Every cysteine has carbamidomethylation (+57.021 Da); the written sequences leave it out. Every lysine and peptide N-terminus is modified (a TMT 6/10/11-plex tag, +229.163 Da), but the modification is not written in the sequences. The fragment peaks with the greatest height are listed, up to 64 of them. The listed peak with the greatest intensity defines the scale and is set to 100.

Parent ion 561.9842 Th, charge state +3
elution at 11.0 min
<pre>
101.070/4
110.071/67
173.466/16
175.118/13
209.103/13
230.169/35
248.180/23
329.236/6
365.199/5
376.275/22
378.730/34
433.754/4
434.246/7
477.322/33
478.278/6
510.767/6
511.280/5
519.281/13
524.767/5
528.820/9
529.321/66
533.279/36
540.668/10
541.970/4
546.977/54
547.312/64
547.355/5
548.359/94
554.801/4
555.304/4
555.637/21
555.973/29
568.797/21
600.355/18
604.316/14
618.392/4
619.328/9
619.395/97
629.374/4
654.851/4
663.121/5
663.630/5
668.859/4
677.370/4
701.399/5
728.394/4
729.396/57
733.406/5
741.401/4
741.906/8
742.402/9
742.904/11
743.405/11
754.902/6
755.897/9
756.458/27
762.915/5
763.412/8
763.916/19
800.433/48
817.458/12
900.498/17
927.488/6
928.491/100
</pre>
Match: VAEAEAQHAATK
Probability: 99%
PTMs: only the fixed ones
Chemical formula: C67[13C]8H124N18[15N]2O23
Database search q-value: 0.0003
Measured neutral mass: 1682.931 Da
Fragment matches: 376.275 [y_1] | 477.322 [y_2] | 548.359 [y_3] | 619.395 [y_4] | 756.458 [y_5] | 378.730 [y_5^2+] | 478.278 [y_7^2+] | 329.236 [b_1] | 529.321 [b_3] | 600.355 [b_4] | 729.396 [b_5] | 800.433 [b_6] | 928.491 [b_7] | 533.279 [b_8^2+] | 568.797 [b_9^2+] | 604.316 [b_10^2+] | 433.754 [y_6-H2O^2+] | 434.246 [y_6-NH3^2+] | 524.767 [b_8-NH3^2+] | 701.399 [a_5] | 900.498 [a_7] | 209.103 [internal HA] | 101.070 [immonium Q] | 110.071 [immonium H] | 230.169 [whole tag]

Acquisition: Organism of origin: Thermochaetoides thermophila. The sample: strain: CGMCC 3.17990; material: mycelium; medium: CCM medium; time: 3 days growth; temperature: 30, 50 and 55 °C mixed in one TMT set; fraction: 8. Peptides were produced with trypsin as the protease. For these measurements the instrument was Q Exactive Plus and fragmentation was done by HCD.